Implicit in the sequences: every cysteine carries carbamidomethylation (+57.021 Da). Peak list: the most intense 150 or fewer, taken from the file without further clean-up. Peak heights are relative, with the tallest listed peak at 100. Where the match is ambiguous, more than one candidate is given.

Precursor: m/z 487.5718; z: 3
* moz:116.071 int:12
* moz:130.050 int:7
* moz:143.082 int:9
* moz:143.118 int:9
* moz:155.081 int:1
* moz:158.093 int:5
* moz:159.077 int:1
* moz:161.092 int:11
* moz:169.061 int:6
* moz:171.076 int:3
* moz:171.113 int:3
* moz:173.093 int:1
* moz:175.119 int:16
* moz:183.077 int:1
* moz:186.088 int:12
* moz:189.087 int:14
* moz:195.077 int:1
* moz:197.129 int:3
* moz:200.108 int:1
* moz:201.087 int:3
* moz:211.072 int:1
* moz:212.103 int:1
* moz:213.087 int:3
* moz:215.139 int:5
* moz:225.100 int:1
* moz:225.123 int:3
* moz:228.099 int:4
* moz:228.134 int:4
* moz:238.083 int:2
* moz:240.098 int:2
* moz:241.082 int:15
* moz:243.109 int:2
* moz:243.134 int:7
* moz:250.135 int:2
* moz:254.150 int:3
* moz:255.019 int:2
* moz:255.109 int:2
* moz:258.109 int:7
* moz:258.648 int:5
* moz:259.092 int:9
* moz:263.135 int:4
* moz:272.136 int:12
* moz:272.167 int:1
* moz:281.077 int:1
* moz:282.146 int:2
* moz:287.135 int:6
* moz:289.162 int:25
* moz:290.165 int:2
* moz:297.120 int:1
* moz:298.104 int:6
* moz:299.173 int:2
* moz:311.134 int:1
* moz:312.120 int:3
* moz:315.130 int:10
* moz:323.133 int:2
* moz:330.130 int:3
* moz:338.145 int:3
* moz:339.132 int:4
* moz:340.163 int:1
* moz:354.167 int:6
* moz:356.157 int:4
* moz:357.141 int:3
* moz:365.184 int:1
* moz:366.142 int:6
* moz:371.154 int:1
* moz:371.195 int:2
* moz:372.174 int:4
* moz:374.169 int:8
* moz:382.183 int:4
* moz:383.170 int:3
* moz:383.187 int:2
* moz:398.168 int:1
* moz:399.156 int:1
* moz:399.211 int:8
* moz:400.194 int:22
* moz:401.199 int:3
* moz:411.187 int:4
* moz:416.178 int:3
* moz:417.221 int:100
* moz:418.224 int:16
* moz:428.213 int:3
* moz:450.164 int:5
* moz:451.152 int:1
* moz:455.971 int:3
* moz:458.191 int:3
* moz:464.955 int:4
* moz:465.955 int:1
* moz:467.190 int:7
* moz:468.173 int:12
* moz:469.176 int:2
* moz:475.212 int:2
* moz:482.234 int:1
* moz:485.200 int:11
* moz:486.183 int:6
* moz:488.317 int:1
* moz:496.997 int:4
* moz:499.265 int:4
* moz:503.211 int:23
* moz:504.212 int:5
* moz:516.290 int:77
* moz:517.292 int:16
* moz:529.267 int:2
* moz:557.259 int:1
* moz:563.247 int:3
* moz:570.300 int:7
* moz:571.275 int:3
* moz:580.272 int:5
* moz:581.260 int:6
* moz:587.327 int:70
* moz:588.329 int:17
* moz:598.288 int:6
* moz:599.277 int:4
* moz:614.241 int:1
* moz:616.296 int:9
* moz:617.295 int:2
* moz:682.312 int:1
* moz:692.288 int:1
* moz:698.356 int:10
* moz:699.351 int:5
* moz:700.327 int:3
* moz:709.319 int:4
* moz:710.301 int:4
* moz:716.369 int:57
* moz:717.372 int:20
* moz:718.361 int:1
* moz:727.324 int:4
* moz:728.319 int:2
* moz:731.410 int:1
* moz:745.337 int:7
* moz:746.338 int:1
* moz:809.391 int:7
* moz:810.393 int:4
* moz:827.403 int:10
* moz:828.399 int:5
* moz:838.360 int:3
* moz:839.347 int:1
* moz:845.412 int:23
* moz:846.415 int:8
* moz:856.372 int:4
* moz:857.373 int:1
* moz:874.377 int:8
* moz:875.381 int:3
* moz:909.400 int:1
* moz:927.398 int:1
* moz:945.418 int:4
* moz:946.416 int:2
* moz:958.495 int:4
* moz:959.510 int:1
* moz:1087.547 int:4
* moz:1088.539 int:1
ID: STGQELEEAVQNR, probability 99%
Formula: C58H97N19O25; Error: +2.2 ppm; Explained intensity: 79%
Assigned peaks: 175.119 -> y1 | 289.162 -> y2 | 417.221 -> y3 | 516.290 -> y4 | 258.648 -> y4^2+ | 587.327 -> y5 | 716.369 -> y6 | 845.412 -> y7 | 958.495 -> y8 | 1087.547 -> y9 | 189.087 -> b2 | 374.169 -> b4 | 503.211 -> b5 | 616.296 -> b6 | 745.337 -> b7 | 874.377 -> b8 | 945.418 -> b9 | 158.093 -> y1-NH3 | 272.136 -> y2-NH3 | 399.211 -> y3-H2O | 400.194 -> y3-NH3 | 499.265 -> y4-NH3 | 250.135 -> y4-NH3^2+ | 570.300 -> y5-NH3 | 698.356 -> y6-H2O | 827.403 -> y7-H2O | 171.076 -> b2-H2O | 228.099 -> b3-H2O | 356.157 -> b4-H2O | 357.141 -> b4-NH3 | 485.200 -> b5-H2O | 598.288 -> b6-H2O | 727.324 -> b7-H2O | 856.372 -> b8-H2O | 927.398 -> b9-H2O | 161.092 -> a2 | 475.212 -> a5 | 143.118 -> internal-AV-CO | 159.077 -> internal-TG | 171.113 -> internal-AV | 173.093 -> internal-EA-CO | 183.077 -> internal-EA-H2O | 186.088 -> internal-GQ | 201.087 -> internal-EA | 215.139 -> internal-EL-CO | 225.123 -> internal-EL-H2O | 228.134 -> internal-VQ | 240.098 -> internal-QE-H2O | 241.082 -> internal-EE-H2O | 243.109 -> internal-QN | 243.134 -> internal-EL | 258.109 -> internal-QE | 259.092 -> internal-EE | 287.135 -> internal-TGQ | 297.120 -> internal-GQE-H2O | 299.173 -> internal-AVQ | 312.120 -> internal-EEA-H2O | 315.130 -> internal-GQE | 330.130 -> internal-EEA | 354.167 -> internal-ELE-H2O | 371.195 -> internal-QEL | 372.174 -> internal-ELE | 416.178 -> internal-TGQE | 428.213 -> internal-GQEL | 290.165 -> y2 13C | 401.199 -> y3-NH3 13C | 418.224 -> y3 13C | 504.212 -> b5 13C | 517.292 -> y4 13C | 588.329 -> y5 13C | 617.295 -> b6 13C | 717.372 -> y6 13C | 746.338 -> b7 13C | 828.399 -> y7-H2O 13C | 846.415 -> y7 13C | 857.373 -> b8-H2O 13C | 875.381 -> b8 13C | 946.416 -> b9 13C

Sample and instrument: Derived from Homo sapiens. Proteins were subjected to digestion with trypsin. Fragmentation | HCD.